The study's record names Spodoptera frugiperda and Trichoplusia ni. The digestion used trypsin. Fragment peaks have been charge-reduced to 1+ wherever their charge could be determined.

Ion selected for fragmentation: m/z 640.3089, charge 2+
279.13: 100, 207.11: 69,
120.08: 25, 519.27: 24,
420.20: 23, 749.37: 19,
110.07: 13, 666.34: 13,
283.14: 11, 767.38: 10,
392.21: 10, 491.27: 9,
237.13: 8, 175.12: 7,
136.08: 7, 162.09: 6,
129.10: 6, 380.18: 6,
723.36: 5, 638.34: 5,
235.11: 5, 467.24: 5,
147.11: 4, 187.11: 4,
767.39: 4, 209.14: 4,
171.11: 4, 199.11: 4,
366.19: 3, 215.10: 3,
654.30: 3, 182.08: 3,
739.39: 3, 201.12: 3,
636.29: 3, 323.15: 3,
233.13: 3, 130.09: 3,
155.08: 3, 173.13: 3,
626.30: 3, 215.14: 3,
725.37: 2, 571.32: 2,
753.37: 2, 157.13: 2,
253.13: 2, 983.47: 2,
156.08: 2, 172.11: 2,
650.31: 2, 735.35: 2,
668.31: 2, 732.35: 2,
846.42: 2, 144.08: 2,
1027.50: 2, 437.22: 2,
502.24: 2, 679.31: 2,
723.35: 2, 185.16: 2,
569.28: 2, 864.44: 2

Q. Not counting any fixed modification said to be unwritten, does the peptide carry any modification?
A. Nope.

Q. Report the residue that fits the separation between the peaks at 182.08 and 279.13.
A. The gap is 97.05, which matches proline (P), residue mass 97.05.

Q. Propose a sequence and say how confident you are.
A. SFPGQHVFTPY (very strong)

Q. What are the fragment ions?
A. imm H = 110.07, imm F = 120.08, imm Y = 136.08, internal-PG = 155.08, internal-TP-CO = 171.11, y1 = 182.08, internal-TP = 199.11, a2 = 207.11, internal-HV-CO = 209.14, b2 = 235.11, internal-HV = 237.13, y2 = 279.13, internal-PGQ = 283.14, internal-GQH = 323.15, y3 = 380.18, internal-PGQH = 420.20, internal-PGQHV = 519.27, a6 = 626.30, b6-H2O = 636.29, b6 = 654.30, internal-PGQHVF = 666.34, b7-H2O = 735.35, b7 = 753.37, b9-H2O = 983.47, y9-H2O = 1027.50